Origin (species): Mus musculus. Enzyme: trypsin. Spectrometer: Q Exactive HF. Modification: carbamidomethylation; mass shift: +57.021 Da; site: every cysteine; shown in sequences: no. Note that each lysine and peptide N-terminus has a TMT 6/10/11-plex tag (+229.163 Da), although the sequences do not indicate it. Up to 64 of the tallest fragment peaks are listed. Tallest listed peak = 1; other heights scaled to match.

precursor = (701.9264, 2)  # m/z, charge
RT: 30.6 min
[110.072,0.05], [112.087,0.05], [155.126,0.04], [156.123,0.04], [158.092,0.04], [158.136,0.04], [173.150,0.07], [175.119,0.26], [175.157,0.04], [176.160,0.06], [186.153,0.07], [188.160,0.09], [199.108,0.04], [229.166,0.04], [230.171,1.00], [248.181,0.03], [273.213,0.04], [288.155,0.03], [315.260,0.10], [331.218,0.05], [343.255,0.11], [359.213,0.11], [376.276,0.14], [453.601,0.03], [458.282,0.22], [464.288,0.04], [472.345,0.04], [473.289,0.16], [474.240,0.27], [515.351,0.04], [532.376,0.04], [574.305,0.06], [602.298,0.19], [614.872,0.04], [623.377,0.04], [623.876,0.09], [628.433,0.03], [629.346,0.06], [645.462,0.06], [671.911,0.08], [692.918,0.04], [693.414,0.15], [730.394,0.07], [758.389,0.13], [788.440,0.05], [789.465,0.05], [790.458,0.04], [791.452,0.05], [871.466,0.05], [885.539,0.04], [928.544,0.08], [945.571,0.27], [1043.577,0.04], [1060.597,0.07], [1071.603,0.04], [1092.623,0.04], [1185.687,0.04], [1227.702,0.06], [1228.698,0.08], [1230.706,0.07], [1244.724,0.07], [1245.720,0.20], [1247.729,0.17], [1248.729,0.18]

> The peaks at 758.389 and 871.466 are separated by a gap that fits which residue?
gap=113.077; residue=leucine or isoleucine (L/I); residue mass=113.084

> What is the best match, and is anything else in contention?
LDGNEIKR, very high

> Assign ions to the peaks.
{"tag ion": 230.171, "y(6)": 945.571, "y(1)": 175.119, "b(2)": 458.282, "y(6) 2+": 473.289, "p-NH3 2+": 693.414, "b(5)": 758.389, "b(1)": 343.255, "a(1)": 315.260, "y(6)-NH3": 928.544, "y(7)": 1060.597, "a(5)": 730.394, "y(3)": 645.462, "b(4)": 629.346, "b(6)": 871.466, "imm. R-NH3": 112.087, "y(6)-H2O 2+": 464.288, "b(7) 2+": 614.872, "y(7)-NH3": 1043.577, "y(1)-NH3": 158.092, "y(2)-NH3": 515.351, "p-H2O 2+": 692.918, "y(2)": 532.376, "y(3)-NH3": 628.433}

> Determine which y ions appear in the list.
y1, y2, y3, y6 and y7.

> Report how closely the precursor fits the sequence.
m/z (calc) = 701.9246; error = +2.6 ppm.

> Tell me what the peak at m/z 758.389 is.
m/z: 758.389 | Ion: b(5) | Description: the first 5 residues (LDGNE), charge 1+